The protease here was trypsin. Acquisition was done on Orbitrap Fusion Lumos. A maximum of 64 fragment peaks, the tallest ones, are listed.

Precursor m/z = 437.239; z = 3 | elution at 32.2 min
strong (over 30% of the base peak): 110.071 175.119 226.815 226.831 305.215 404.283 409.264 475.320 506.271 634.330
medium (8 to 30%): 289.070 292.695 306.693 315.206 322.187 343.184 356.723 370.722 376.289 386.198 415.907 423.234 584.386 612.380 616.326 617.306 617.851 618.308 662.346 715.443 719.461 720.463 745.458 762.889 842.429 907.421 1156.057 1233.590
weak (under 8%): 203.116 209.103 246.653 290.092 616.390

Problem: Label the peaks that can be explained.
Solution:
m/z 175.119: y1 +R
m/z 322.187: y2 +F
m/z 423.234: y3 +T
m/z 404.283: b1 +[+304.2071]-V
m/z 475.320: b2 +A
m/z 612.380: b3 +H
m/z 306.693: b3++
m/z 370.722: b4++ +Q
m/z 203.116: y3-H2O++
m/z 506.271: y4-CH4SO
m/z 634.330: y5-CH4SO
m/z 842.429: y7-CH4SO
m/z 376.289: a1
m/z 584.386: a3
m/z 415.907: p-CH4SO+++
m/z 110.071: imm H
m/z 305.215: whole tag

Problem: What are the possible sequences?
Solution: [+304.2071]-VAHQM[+15.9949]TFR
Match confidence: almost certain, 99%

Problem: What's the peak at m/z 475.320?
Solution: m/z: 475.320 | Ion: b2 | Description: the first 2 residues (VA), charge 1+

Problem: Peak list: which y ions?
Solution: y1, y2 and y3.

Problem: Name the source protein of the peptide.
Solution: GTPase Der (engA, Q6MLR3), residues 352 to 359.